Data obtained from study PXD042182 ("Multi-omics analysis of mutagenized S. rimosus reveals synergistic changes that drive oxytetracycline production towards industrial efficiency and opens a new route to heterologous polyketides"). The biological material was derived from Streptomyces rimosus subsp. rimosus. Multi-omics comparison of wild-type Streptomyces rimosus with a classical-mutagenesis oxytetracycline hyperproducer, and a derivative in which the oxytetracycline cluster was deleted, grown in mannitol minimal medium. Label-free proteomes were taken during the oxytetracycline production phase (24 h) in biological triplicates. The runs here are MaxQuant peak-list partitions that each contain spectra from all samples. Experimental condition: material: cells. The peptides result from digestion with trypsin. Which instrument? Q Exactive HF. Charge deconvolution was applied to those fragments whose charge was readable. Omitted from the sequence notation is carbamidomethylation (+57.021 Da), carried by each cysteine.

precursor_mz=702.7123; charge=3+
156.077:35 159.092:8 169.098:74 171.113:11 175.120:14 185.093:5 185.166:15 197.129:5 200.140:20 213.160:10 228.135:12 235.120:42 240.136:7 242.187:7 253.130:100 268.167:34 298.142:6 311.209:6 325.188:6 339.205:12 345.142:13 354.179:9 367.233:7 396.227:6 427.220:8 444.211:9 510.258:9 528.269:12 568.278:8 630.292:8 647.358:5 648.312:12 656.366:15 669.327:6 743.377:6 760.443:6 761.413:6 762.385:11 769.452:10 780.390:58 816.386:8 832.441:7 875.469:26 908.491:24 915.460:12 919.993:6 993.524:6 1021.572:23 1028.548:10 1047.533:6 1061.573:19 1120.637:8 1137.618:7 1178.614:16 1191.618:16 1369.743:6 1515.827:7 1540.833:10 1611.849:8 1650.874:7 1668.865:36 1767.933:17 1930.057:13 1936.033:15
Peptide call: VAPAVGAGDTFVLKPSELTPH
Chance of being right: 99%
Modified residues: none
Precursor error: -0.3 ppm
Share of listed intensity explained: 68%
Cleavages seen: 12 of 20
Measured neutral mass: 2105.115 Da
Order not fixed by the main ion series: V1-A2, A7-F11, P15-L18
Peak labels: 156.077 is y1, 169.098 is int. AP, 171.113 is b2, 185.093 is int. PS, 185.166 is int. VL-28, 213.160 is int. VL, 228.135 is int. AVG, 235.120 is y2-18, 240.136 is int. APA, 242.187 is int. LK, 253.130 is y2, 268.167 is b3, 311.209 is a4, 325.188 is int. PAVG, 339.205 is b4, 345.142 is int. AGDT, 354.179 is y3, 396.227 is int. PAVGA, 427.220 is int. PSEL, 528.269 is int. PSELT, 762.385 is y7-18, 780.390 is y7, 875.469 is y17-18^2+, 908.491 is y8, 919.993 is y18^2+, 1021.572 is y9, 1120.637 is y10, 1611.849 is y15, 1668.865 is y16, 1767.933 is y17, 1936.033 is y19